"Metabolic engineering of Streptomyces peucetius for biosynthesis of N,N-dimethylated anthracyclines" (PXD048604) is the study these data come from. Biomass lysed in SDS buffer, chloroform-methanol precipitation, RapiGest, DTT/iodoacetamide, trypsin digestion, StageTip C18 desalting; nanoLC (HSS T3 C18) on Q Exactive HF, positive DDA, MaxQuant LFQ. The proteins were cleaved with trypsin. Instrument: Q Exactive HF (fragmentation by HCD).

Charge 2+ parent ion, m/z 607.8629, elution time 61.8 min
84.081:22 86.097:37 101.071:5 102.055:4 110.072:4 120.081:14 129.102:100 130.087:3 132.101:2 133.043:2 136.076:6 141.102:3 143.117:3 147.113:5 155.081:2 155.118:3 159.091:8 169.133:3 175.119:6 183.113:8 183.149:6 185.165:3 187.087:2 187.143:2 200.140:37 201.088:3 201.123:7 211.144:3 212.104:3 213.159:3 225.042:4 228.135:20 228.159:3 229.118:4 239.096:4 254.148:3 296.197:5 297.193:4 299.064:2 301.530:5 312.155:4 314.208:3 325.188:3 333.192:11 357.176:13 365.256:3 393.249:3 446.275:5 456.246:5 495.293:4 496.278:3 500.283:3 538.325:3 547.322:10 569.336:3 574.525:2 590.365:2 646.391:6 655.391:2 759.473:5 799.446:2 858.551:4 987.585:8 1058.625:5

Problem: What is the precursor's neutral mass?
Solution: First m/z − 1.00728, then × 2: 1213.711 Da.

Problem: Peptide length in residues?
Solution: A total of 10 residues.

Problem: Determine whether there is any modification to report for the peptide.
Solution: Reportable modification: yes; carbamidomethylation on the N-terminus.

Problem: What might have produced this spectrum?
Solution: [+57.0215]-VAEVLVTLWK 90%

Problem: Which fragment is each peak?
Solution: imm K-NH3 = 84.081 | imm L/I = 86.097 | imm E = 102.055 | a(1) = 129.102 | y(1)-NH3 = 130.087 | y(1) = 147.113 | imm W = 159.091 | internal VT-H2O = 183.113 | internal VL-CO = 185.165 | a(2) = 200.140 | internal AE = 201.088 | internal VT = 201.123 | internal VL = 213.159 | b(2) = 228.135 | internal EV = 229.118 | internal LVT-H2O = 296.197 | internal LVT = 314.208 | y(2) = 333.192 | b(3) = 357.176 | y(3) = 446.275 | b(4) = 456.246 | internal VTLW = 500.283 | y(4) = 547.322 | b(5) = 569.336 | y(5) = 646.391 | y(6) = 759.473 | y(7) = 858.551 | y(8) = 987.585 | y(9) = 1058.625

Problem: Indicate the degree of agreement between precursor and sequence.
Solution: Theoretical m/z 607.8608; mass error +3.4 ppm.

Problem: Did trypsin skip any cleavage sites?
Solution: No, none.

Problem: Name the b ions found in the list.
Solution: b2, b3, b4 and b5.

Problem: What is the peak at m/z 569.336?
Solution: m/z 569.336 = b(5); the first 5 residues (VAEVL), charge 1+.